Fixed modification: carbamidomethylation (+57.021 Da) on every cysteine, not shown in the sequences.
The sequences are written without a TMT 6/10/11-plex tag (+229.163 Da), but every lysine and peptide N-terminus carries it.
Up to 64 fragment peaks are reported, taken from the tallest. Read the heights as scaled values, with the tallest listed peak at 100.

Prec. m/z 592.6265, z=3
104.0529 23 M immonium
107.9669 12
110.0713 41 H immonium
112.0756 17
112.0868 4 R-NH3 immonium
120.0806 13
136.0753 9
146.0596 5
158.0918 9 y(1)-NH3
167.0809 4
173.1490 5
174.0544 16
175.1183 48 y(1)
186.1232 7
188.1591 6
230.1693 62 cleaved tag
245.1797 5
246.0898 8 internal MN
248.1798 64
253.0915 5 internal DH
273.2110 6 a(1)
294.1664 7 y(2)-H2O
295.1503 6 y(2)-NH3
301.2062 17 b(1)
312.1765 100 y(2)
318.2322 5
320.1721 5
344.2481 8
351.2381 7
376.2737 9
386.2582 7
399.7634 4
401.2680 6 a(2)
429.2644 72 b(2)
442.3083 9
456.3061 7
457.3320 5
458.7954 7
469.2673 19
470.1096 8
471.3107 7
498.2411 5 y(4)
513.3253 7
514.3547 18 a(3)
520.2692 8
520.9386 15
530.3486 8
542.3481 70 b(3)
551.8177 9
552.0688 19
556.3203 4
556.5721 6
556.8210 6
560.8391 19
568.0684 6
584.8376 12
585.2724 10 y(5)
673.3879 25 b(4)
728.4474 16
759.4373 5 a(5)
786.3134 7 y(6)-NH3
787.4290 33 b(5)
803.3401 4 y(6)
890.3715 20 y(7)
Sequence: AQIMNVSW[Dioxidation]SADHR
Reliability: probable
Mods: dioxidation on W8
Mass error: -2.6 ppm
Matched intensity: 60%
Bond coverage: 11 of 12
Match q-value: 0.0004

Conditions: Origin (species): Mus musculus. Cleaved with trypsin. Spectra were recorded on Q Exactive Plus using HCD fragmentation.